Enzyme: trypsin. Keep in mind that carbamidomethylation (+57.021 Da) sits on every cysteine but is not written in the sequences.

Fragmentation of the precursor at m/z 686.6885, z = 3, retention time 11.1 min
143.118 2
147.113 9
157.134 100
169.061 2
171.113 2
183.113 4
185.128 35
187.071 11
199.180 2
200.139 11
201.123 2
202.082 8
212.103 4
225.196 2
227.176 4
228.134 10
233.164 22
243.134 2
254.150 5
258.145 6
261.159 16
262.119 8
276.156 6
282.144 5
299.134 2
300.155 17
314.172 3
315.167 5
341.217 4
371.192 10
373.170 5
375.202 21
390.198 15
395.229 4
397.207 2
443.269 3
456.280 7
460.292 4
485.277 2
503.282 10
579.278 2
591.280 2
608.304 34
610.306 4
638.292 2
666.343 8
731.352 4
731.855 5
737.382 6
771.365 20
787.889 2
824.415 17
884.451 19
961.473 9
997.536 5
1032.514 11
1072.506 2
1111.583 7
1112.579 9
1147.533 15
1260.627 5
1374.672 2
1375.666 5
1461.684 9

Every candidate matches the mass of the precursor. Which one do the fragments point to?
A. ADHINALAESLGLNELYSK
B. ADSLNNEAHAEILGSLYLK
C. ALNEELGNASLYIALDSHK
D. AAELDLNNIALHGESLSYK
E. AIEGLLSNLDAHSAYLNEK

Candidate E. Matched b and y ion counts: 3 for A, 2 for B, 6 for C, 5 for D and 18 for E.

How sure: 99%
Peak labels:
* 147.113 = y1
* 276.156 = y2
* 390.198 = y3
* 503.282 = y4
* 666.343 = y5
* 737.382 = y6
* 824.415 = y7
* 961.473 = y8
* 1032.514 = y9
* 1147.533 = y10
* 1260.627 = y11
* 1374.672 = y12
* 1461.684 = y13
* 731.352 = y13(2+)
* 787.889 = y14(2+)
* 185.128 = b2
* 314.172 = b3
* 371.192 = b4
* 258.145 = y2-H2O
* 373.170 = y3-NH3
* 485.277 = y4-H2O
* 157.134 = a2
* 143.118 = internal-GL-CO
* 169.061 = internal-EG-H2O
* 171.113 = internal-GL
* 183.113 = internal-LS-H2O
* 187.071 = internal-EG
* 199.180 = internal-LL-CO
* 200.139 = internal-NL-CO
* 201.123 = internal-LS
* 202.082 = internal-SN
* 227.176 = internal-LL
* 228.134 = internal-NL
* 243.134 = internal-IE
* 282.144 = internal-IEG-H2O
* 300.155 = internal-IEG
* 315.167 = internal-LSN
* 731.855 = y13(2+) M+1
Probable second peptide in the scan: IFNILYPNSYK (2+, m/z 686.37): b2 261.159, b3 375.202, y3 397.207, y5 608.304, y6 771.365, y7 884.451, y8 997.536, y9 1111.583